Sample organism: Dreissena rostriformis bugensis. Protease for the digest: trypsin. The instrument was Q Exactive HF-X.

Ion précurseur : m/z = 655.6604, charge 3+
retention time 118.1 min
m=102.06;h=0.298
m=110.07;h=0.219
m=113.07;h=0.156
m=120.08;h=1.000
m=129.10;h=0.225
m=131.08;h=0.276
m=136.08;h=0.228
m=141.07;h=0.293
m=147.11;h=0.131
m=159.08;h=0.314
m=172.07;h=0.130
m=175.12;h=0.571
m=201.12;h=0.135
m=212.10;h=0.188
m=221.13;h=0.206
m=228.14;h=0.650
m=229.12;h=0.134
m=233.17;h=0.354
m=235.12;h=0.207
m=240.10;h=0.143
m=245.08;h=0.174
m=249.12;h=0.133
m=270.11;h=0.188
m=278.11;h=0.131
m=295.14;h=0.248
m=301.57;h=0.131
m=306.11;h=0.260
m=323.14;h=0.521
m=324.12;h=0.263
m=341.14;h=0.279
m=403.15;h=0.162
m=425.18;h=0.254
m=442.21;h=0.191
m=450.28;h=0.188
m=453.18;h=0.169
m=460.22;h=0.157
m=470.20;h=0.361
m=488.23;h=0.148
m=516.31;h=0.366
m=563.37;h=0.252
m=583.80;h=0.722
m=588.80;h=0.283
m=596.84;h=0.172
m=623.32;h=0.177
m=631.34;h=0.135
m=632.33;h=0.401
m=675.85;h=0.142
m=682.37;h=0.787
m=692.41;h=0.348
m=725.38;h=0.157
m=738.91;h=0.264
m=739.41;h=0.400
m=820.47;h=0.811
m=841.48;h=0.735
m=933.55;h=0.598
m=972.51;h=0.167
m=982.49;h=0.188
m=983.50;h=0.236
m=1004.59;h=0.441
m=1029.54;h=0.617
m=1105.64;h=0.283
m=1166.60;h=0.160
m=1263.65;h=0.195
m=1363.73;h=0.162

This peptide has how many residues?
The peptide has 18 residues.

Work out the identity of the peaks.
175.12 y1 +R
516.31 y4 +LLD
631.34 y5 +D
841.48 y7 +PL
972.51 y8 +M
1029.54 y9 +G
1166.60 y10 +H
583.80 y10++
1263.65 y11 +P
632.33 y11++
675.85 y12++ +S
725.38 y13++ +V
159.08 b2 +GT
403.15 b4 +ED
623.32 y11-H2O++
141.07 b2-H2O
270.11 b3-H2O
488.23 b10-H2O++
131.08 a2
102.06 imm(E)
110.07 imm(H)

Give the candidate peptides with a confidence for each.
GTEDIVSPHGMPLDLLDR
Conf.: very strong
Lower-ranked matches: nothing close

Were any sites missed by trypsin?
There are none.

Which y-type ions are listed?
y1, y4, y5, y7, y8, y9, y10, y11, y12 and y13.

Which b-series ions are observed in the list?
b2 and b4.

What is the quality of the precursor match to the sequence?
The theoretical m/z is 655.6631, which gives an error of -4.0 ppm.